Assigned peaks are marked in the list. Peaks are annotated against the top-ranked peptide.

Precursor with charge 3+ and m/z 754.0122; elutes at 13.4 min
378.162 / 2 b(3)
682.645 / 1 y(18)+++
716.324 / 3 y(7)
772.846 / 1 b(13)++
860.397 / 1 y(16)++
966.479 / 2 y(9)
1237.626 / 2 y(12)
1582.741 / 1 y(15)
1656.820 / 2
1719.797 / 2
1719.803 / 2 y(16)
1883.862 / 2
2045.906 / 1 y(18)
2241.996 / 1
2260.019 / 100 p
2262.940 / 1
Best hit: DVYYHETDGTLHLGSENGPR
Match confidence: fairly confident
Calculated mass: 2259.0192 Da; Mass error: -2.0 ppm; Matched intensity: 94%; Bond coverage: 7 of 19; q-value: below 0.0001; Protein's organism: Akkermansia muciniphila; Precursor neutral mass: 2259.015 Da; Stretches of unproven order: D1-V2, E6-D8, G9-L11, H12-L13, G14-R20

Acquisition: The sample was taken from Akkermansia muciniphila ATCC BAA-835. Experimental condition: strain: ATCC BAA-835; treatment: monoculture; medium: BHI base medium; material: cell pellet; time: 24 h. Proteolysis: trypsin. Spectra from timsTOF Pro.